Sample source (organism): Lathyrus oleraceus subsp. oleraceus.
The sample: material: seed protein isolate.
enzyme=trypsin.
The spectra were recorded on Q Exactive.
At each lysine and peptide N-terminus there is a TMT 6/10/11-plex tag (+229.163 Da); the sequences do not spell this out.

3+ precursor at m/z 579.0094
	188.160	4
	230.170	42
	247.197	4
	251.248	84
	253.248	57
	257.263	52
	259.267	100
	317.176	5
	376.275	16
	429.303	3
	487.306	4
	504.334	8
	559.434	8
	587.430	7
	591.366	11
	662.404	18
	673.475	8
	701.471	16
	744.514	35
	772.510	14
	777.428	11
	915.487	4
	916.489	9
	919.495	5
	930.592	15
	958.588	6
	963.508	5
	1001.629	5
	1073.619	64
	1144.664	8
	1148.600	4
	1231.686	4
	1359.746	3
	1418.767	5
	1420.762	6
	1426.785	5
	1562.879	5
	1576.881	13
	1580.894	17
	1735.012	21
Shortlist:
- KNAWDASQK 0.99
Modifications: only the fixed ones
Share of listed intensity explained: 46%
Backbone bonds with an ion: 8 of 8
Source protein: Uncharacterized protein (KIW84_040763, A0A9D5AKI1)
Location: 133-141
Organism: Pisum sativum
Observed mass: 1734.006 Da
Order not shown by the fragments: none
Fragment assignments:
- 230.170: intact tag
- 376.275: y(1)
- 487.306: y(2)-NH3
- 504.334: y(2)
- 559.434: a(1)
- 587.430: b(1)
- 591.366: y(3)
- 662.404: y(4)
- 673.475: a(2)
- 701.471: b(2)
- 744.514: a(3)
- 772.510: b(3)
- 777.428: y(5)
- 930.592: a(4)
- 958.588: b(4)
- 963.508: y(6)
- 1073.619: b(5)
- 1144.664: b(6)
- 1148.600: y(8)
- 1231.686: b(7)
- 1359.746: b(8)
- 1735.012: precursor